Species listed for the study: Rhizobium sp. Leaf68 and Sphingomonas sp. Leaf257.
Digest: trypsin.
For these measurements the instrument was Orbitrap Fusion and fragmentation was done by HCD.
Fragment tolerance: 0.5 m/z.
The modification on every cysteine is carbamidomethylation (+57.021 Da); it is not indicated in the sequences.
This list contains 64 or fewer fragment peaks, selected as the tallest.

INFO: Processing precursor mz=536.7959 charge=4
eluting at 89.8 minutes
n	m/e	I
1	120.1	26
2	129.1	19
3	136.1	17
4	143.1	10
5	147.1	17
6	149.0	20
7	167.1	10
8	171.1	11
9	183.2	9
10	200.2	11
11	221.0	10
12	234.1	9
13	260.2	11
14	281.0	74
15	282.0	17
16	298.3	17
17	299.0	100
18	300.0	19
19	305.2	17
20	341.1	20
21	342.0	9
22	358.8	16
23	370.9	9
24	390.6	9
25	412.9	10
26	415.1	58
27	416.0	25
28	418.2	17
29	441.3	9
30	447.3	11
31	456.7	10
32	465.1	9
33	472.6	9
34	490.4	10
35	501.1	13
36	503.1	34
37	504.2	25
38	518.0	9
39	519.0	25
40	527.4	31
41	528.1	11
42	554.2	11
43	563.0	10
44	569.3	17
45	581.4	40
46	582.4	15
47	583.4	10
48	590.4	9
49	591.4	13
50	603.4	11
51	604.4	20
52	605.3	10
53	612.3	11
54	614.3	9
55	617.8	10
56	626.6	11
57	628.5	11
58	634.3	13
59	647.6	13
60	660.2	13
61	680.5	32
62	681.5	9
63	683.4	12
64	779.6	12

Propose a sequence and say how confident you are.
IPAGDLGKGEDIGAAVVYLASK, 99%

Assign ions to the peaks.
129.1 is y1-H2O, 136.1 is imm. Y, 147.1 is y1, 234.1 is y2, 305.2 is y3, 418.2 is y4, 527.4 is b11²⁺, 581.4 is y5, 582.4 is y5 isotope, 612.3 is b13²⁺, 680.5 is y6, 681.5 is y6 isotope, 683.4 is b15²⁺, 779.6 is y7

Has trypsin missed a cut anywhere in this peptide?
Yes: after K8 (1 in all).